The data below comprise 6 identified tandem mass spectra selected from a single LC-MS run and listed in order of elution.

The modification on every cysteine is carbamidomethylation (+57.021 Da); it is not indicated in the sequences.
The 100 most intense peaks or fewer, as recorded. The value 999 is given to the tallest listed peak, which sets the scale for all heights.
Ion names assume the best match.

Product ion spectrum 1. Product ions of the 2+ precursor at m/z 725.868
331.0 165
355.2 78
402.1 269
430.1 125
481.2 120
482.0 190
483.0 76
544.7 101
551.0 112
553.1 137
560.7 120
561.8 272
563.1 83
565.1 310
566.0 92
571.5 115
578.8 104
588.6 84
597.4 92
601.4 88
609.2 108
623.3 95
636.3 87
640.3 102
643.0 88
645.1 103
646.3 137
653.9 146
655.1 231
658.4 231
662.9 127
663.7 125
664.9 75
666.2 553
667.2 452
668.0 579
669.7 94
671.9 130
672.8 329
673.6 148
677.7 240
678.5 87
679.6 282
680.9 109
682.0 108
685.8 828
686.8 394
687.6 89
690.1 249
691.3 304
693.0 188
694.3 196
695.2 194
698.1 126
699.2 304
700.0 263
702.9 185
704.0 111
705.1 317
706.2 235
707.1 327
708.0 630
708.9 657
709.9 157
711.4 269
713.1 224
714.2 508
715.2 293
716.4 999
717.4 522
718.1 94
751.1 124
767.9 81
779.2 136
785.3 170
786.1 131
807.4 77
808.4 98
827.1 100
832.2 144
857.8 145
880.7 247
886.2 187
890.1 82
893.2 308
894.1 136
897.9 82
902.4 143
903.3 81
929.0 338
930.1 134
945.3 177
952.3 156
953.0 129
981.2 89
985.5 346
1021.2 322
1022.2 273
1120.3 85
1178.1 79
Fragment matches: y3 402.1; y4 565.1; y5 666.2; y6 779.2; y7 893.2; y8 1021.2; y9 1120.3; b4 331.0; b5 430.1; b8 785.3; b9 886.2; p-H2O^2 716.4; y4 iso1 566.0; y7 iso1 894.1
Leading candidate: DSGAVQNLTYQVR (prob. 0.99)
Cleavages seen: 7 of 12

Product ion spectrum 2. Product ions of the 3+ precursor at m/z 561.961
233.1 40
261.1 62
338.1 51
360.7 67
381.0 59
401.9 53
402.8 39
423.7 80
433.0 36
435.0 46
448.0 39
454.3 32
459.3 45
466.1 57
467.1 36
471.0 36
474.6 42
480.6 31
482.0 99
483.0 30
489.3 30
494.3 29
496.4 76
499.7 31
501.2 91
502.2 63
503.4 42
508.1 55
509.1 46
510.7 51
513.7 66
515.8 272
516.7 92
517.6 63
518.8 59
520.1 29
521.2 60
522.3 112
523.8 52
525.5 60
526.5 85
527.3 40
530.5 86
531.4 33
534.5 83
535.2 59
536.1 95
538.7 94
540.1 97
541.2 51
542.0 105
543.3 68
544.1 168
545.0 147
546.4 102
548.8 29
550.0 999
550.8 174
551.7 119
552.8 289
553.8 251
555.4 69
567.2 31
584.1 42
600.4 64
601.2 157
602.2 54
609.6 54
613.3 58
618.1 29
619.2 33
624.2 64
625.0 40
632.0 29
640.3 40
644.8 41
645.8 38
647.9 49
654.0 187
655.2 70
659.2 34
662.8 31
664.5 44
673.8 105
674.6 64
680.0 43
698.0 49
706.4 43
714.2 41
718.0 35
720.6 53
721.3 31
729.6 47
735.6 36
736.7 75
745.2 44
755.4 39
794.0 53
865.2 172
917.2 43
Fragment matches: y4 567.2; b9^2 515.8; b12^2 673.8
Leading candidate: KDQIFIGDISTQYR (prob. 0.99)
Cleavages seen: 3 of 13

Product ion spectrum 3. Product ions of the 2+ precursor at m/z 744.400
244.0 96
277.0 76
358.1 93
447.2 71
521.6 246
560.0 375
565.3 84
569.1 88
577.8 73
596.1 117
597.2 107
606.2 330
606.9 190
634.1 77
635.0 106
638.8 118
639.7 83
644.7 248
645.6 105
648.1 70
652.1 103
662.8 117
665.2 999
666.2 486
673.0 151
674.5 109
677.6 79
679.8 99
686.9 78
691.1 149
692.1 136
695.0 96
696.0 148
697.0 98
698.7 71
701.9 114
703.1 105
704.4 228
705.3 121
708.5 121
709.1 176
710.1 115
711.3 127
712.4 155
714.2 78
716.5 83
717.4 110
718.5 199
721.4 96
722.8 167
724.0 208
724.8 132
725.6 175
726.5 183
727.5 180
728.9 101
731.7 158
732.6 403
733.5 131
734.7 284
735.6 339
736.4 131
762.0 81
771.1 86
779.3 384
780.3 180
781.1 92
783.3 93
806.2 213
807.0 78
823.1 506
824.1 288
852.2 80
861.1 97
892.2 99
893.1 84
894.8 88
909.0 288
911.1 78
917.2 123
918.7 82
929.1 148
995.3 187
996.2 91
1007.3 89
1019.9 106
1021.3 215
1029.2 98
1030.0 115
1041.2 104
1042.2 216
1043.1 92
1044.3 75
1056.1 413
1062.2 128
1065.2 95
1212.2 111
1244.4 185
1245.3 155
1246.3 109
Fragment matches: y2 244.0; y3 358.1; y6 665.2; y7 779.3; y8 892.2; y8^2 447.2; y9 1007.3; y11^2 606.2; y12^2 662.8; b2 277.0; b5 596.1; b6 709.1; b7 823.1; b11 1244.4; y6-NH3 648.1; b6-H2O 691.1; b7-NH3 806.2; p-H2O^2 735.6; y6 iso1 666.2; y7 iso1 780.3; b7-NH3 iso1 807.0; b7 iso1 824.1; b11 iso1 1245.3
Leading candidate: YLFGDLNPPLNPK (prob. 0.99)
Cleavages seen: 8 of 12

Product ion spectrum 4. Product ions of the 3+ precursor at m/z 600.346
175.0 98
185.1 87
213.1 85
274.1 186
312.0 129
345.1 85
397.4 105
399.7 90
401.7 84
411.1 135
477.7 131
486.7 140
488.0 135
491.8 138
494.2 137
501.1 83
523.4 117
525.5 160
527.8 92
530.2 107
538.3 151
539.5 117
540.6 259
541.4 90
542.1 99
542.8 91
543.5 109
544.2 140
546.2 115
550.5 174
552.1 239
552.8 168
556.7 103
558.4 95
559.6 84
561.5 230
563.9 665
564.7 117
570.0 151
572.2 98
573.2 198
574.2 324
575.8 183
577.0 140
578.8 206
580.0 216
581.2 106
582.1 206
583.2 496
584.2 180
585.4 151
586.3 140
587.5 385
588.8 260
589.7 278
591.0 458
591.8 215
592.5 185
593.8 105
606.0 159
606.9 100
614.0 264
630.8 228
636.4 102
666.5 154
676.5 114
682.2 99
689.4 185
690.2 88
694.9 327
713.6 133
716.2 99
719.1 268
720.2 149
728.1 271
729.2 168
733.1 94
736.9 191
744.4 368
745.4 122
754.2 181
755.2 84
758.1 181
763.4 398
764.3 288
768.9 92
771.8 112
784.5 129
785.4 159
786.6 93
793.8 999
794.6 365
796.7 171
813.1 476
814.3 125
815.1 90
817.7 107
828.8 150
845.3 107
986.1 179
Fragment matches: y1 175.0; y2 274.1; y3 345.1; y10^2 523.4; y13^2 630.8; y14^2 666.5; y15^2 694.9; y16^2 744.4; y17^2 793.8; b2 213.1; b16^2 728.1; b17^2 763.4; b18^2 813.1
Leading candidate: IVVVGAGSAGLGVLNM[Oxidation]AVR (prob. 0.99)
Cleavages seen: 9 of 18

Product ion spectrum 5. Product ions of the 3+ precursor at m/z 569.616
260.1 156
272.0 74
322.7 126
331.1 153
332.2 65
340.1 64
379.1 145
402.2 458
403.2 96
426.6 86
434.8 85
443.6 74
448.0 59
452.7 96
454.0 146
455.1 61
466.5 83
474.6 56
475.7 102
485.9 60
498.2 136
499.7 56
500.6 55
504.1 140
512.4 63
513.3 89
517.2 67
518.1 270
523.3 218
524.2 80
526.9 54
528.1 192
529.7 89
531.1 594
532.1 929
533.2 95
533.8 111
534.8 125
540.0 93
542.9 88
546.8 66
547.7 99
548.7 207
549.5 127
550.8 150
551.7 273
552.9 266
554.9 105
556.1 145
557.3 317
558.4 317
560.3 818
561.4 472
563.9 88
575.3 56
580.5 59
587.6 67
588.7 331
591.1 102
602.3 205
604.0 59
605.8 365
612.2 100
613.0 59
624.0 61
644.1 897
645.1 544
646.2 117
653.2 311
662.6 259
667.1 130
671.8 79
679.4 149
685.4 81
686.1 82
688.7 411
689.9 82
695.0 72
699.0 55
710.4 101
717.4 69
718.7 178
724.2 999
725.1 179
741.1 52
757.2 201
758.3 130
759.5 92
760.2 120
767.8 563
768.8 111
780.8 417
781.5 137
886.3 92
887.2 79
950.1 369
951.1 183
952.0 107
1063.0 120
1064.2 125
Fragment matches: y2 260.1; y3 331.1; y4 402.2; y5 531.1; y6 644.1; y6^2 322.7; y7 757.2; y8 886.3; y8^2 443.6; y10^2 558.4; y11^2 602.3; y13^2 710.4; y14^2 767.8; b6 591.1; b9 950.1; b9^2 475.7; b10^2 532.1; b11^2 588.7; b12^2 653.2; b13^2 688.7; b14^2 724.2; b15^2 780.8; b5-H2O 485.9; y4 iso1 403.2; b9 iso1 951.1
Leading candidate: ATDSESTEEILEAALK (prob. 0.99)
Cleavages seen: 12 of 15

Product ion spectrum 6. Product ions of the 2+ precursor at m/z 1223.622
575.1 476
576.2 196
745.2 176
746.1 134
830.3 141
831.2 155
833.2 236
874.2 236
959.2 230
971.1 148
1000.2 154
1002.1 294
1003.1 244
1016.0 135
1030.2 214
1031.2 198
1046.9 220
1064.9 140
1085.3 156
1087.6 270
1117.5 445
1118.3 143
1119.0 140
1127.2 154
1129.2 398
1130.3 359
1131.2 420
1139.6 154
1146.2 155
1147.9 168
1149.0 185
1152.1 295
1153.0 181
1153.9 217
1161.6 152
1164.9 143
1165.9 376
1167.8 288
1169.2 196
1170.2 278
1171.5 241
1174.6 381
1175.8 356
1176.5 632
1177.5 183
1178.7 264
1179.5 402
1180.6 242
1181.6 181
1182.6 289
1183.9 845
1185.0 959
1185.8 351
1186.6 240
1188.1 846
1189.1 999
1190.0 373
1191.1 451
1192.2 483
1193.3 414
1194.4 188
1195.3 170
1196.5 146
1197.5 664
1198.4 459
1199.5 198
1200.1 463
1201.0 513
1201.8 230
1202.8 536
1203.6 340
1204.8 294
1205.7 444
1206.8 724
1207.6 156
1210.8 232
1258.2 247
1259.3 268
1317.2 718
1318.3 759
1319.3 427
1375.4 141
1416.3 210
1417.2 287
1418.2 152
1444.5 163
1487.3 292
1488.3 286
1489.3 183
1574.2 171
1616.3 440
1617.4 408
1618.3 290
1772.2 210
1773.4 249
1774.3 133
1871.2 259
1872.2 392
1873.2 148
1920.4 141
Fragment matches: y5 575.1; y7 745.2; y9 1002.1; y10 1131.2; y11 1188.1; y12 1317.2; y13 1416.3; y14 1487.3; y21^2 1117.5; b8 830.3; b9 959.2; b10 1030.2; b11 1129.2; b12 1258.2; b14 1444.5; y5 iso1 576.2; b11 iso1 1130.3; y14 iso1 1488.3
Leading candidate: VLGEQFGVEAVEGEEQGISLVEK (prob. 0.99)
Cleavages seen: 10 of 22

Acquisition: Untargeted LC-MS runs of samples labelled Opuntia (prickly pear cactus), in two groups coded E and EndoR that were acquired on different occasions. enzyme=trypsin. The fragmentation method was CID. The fragment scans are low resolution (about ±0.5 m/z).